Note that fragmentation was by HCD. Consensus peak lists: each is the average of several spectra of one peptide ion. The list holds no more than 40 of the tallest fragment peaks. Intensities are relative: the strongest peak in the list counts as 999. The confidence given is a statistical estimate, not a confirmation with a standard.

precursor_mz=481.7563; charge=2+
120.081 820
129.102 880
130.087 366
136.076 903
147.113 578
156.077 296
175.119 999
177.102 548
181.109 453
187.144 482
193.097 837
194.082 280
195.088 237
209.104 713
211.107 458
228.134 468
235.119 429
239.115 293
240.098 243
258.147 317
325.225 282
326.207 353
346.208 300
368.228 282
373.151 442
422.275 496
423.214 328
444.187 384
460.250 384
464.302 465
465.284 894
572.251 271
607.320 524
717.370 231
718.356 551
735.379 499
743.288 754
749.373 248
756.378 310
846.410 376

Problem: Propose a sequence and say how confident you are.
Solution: VQQFNAQK
Conf.: confident, 99%

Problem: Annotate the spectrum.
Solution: 129.102: y1-H2O; 120.081: imm F; 147.113: y1; 718.356: y6-NH3; 607.320: y5; 735.379: y6; 228.134: b2; 211.107: b2-NH3; 460.250: y4; 846.410: y7-NH3; 130.087: y1-NH3; 258.147: y2-NH3; 346.208: y3

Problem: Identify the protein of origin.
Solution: Acidic protein MsyB (msyB, P25738), residues 32 to 39.

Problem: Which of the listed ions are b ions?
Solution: b2.